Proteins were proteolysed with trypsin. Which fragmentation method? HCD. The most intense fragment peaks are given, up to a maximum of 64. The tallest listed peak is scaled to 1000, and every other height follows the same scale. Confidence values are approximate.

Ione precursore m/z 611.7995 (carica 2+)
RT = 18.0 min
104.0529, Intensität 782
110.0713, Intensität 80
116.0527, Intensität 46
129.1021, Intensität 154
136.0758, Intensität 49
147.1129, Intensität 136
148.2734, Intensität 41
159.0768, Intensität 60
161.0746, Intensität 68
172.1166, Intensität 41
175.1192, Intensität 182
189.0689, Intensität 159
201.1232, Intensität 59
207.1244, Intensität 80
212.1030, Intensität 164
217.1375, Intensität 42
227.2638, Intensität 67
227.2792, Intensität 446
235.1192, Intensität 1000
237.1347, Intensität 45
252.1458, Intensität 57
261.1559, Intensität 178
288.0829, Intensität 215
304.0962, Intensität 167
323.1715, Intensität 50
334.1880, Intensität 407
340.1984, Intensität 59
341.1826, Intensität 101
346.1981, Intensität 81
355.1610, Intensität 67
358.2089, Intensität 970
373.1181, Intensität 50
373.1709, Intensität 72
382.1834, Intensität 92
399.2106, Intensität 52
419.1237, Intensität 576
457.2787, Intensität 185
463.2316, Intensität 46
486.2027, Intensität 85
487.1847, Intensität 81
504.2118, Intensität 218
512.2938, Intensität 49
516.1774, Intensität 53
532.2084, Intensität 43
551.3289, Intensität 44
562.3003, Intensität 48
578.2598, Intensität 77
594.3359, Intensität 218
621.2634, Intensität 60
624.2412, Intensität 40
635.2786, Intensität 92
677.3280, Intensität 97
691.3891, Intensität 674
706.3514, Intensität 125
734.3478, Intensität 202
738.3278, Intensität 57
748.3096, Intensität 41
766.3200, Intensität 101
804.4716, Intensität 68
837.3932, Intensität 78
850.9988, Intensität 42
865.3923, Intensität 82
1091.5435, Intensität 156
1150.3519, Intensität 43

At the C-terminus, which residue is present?
K (lysine).

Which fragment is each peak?
104.0529 is M immonium, 110.0713 is H immonium, 129.1021 is y_1-H2O, 147.1129 is y_1, 161.0746 is a_2, 189.0689 is b_2, 207.1244 is int PH-CO, 212.1030 is int PN, 235.1192 is int PH, 237.1347 is int HV, 261.1559 is y_2, 288.0829 is int GDD, 304.0962 is b_3, 334.1880 is int PHV, 340.1984 is y_3-H2O, 341.1826 is y_3-NH3, 346.1981 is y_6²⁺, 358.2089 is y_3, 419.1237 is b_4, 457.2787 is y_4, 463.2316 is int DIPH, 504.2118 is a_5, 532.2084 is b_5, 594.3359 is y_5, 691.3891 is y_6, 738.3278 is a_7, 748.3096 is b_7-H2O, 766.3200 is b_7, 804.4716 is y_7, 837.3932 is a_8, 865.3923 is b_8, 1091.5435 is y_10

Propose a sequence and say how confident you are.
1. MGDDIPHVPNK - 0.99

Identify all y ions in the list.
y1, y2, y3, y4, y5, y6, y7 and y10.

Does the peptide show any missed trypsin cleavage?
The peptide contains none.